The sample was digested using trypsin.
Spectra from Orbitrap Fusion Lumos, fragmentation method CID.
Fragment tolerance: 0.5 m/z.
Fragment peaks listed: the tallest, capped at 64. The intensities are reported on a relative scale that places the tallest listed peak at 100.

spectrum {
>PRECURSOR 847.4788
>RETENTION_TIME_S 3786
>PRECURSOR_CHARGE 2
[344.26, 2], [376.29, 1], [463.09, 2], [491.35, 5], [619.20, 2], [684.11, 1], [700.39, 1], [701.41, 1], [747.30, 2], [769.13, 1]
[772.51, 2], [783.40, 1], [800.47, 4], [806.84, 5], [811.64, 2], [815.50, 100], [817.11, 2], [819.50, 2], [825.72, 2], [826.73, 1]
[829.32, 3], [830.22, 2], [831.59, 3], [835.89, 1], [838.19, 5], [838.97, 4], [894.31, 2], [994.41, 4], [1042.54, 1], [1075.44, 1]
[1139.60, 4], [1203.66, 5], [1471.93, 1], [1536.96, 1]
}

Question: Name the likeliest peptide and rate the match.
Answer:
1. [+229.1629]-NFPLVM[+15.9949]QGWK[+229.1629]: 0.99

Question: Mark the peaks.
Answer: 376.29 is y1, 1203.66 is y8, 491.35 is b2, 800.47 is b5

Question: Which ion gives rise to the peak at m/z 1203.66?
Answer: m/z 1203.66 corresponds to y8, i.e. the last 8 residues (PLVMQGWK), charge 1+.

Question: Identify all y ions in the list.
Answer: y1 and y8.

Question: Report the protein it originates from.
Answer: Aldehyde dehydrogenase X, mitochondrial (Aldh1b1, Q9CZS1), residues 188 to 197.